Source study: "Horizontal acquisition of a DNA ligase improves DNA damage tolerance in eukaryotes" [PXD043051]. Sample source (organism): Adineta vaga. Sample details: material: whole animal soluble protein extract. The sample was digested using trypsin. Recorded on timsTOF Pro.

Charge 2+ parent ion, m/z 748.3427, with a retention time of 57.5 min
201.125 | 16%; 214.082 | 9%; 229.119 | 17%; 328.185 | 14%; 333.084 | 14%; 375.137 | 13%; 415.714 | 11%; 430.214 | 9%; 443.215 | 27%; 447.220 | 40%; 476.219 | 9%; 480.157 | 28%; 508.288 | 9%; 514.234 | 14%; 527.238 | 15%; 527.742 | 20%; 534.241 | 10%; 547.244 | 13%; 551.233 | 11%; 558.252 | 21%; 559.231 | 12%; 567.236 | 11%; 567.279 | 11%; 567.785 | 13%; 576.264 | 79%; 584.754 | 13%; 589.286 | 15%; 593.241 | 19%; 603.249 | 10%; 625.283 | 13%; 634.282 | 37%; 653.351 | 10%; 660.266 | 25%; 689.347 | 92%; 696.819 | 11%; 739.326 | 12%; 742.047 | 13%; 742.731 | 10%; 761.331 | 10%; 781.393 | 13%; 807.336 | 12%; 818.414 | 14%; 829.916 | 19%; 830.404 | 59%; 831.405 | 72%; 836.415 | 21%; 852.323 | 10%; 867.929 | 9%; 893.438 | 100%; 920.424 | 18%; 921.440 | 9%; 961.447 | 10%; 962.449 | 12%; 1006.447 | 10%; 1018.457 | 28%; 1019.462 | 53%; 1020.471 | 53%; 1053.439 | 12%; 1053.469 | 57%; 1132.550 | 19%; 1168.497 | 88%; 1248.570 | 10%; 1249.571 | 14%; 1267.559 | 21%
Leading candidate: DLVDC[Carbamidomethyl]GFIEENGK (firm, 99%)
Modified residues: carbamidomethylation on C5
Chemical formula: C63H98N16O24S
Calculated mass: 1494.6661 Da
Error: +3.2 ppm
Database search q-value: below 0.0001
Precursor neutral mass: 1494.671 Da
Residues the ladder does not order: D1-L2, E10-K13
Fragment ions:
y4: 447.22
y5 +E: 576.26
y6 +I: 689.35
y7 +F: 836.42
y8 +G: 893.44
y9 +C[Carbamidomethyl]: 1053.47
y9++: 527.24
y10 +D: 1168.50
y10++: 584.75
y11 +V: 1267.56
y11++: 634.28
b2 +DL: 229.12
b3 +V: 328.19
b4 +D: 443.22
b5 +C[Carbamidomethyl]: 603.25
b6 +G: 660.27
b7 +F: 807.34
b8 +I: 920.42
y5-H2O: 558.25
y5-NH3: 559.23
y7-H2O: 818.41
y11-H2O++: 625.28
a2: 201.13
int DC[Carbamidomethyl]G: 333.08
int VDC[Carbamidomethyl]: 375.14
int DC[Carbamidomethyl]GF: 480.16